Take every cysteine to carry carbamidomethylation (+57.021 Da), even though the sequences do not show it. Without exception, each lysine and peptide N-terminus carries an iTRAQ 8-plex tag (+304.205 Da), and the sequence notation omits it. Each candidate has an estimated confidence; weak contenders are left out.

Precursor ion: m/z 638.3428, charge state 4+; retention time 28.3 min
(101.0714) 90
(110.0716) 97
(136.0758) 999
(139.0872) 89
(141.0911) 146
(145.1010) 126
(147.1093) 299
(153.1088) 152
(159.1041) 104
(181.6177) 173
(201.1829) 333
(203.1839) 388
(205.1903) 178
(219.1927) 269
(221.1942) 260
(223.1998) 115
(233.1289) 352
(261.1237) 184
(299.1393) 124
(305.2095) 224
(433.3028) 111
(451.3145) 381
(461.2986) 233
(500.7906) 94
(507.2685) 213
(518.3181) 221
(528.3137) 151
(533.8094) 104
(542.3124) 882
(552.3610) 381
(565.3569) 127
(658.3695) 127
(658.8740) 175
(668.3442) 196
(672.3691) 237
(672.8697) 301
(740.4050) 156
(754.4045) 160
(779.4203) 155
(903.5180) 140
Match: SDSGKPYYYNSQTK
Match probability: 90%
Molecular formula: C93[13C]21H176N27[15N]3O35 | Monoisotopic mass: 2549.3530 Da | Error: -4.3 ppm | Bonds covered: 5 of 13 | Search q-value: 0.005
Interpreted peaks: {"451.3145": "y1 +K", "552.3610": "y2 +T", "507.2685": "b2 +SD", "542.3124": "b5^2+ +SGK", "672.3691": "b7^2+ +PY", "433.3028": "y1-H2O", "101.0714": "immonium Q", "136.0758": "immonium Y", "305.2095": "whole tag", "672.8697": "b7^2+ isotope"}

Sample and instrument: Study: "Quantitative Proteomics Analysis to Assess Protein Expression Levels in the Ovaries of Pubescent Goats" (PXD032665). Sample origin: Capra hircus. Conditions of this sample: strain: Anhui white goat; material: ovary; itraq mix: prepubertal and pubertal ovaries. Digestion of the proteins employed trypsin. Analysis was carried out on Q Exactive HF.